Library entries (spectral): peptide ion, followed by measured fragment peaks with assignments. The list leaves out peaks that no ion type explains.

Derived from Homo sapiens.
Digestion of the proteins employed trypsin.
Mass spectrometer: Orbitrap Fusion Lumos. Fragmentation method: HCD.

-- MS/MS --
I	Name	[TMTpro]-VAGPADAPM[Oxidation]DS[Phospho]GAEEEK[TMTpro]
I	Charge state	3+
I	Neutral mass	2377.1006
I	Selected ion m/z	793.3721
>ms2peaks
- 245.095 12% (internal PM[Oxidation])
- 284.123 6% (internal PAD)
- 305.214 10% (tag ion)
- 360.121 16% (internal PM[Oxidation]D)
- 376.287 9% (a1)
- 404.282 33% (b1)
- 451.319 48% (y1)
- 475.319 22% (b2)
- 532.341 32% (b3)
- 562.351 6% (y2-H2O)
- 580.362 32% (y2)
- 691.392 8% (y3-H2O)
- 697.824 23% (y10-H3PO4^2+)
- 700.430 14% (b5)
- 709.404 32% (y3)
- 746.812 10% (y10^2+)
- 815.457 75% (b6)
- 820.437 8% (y4-H2O)
- 838.446 35% (y4)
- 858.499 8% (a7)
- 886.494 100% (b7)
- 909.483 8% (y5)
- 966.503 11% (y6)
- 1035.524 6% (y7-H3PO4)
- 1150.553 15% (y8-H3PO4)
Confidence in the match: confident

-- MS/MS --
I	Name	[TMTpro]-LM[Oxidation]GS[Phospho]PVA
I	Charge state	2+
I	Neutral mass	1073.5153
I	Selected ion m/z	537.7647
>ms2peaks
- 286.176 13% (y3)
- 305.214 5% (tag ion)
- 390.304 6% (a1)
- 418.298 45% (b1)
- 501.336 9% (b2-CH4SO)
- 565.334 59% (b2)
- 622.355 4% (b3)
- 691.376 100% (b4-H3PO4)
Confidence in the match: confident

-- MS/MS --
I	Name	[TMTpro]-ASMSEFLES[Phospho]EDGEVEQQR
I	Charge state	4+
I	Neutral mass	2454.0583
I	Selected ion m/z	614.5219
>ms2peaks
- 120.081 44% (immonium F)
- 175.119 15% (y1)
- 199.071 12% (internal SE-H2O)
- 217.082 9% (internal SE)
- 303.177 14% (y2)
- 376.252 14% (b1)
- 431.236 43% (y3)
- 445.273 10% (b2-H2O)
- 463.284 39% (b2)
- 542.267 11% (y4-H2O)
- 560.278 100% (y4)
- 594.324 38% (b3)
- 659.346 66% (y5)
- 663.345 20% (b4-H2O)
- 681.356 21% (b4)
- 788.388 9% (y6)
- 792.387 10% (b5-H2O)
- 810.398 87% (b5)
- 845.409 24% (y7)
- 957.465 50% (b6)
- 960.436 14% (y8)
- 1070.549 28% (b7)
- 1287.541 10% (y11-H3PO4)
Confidence in the match: confident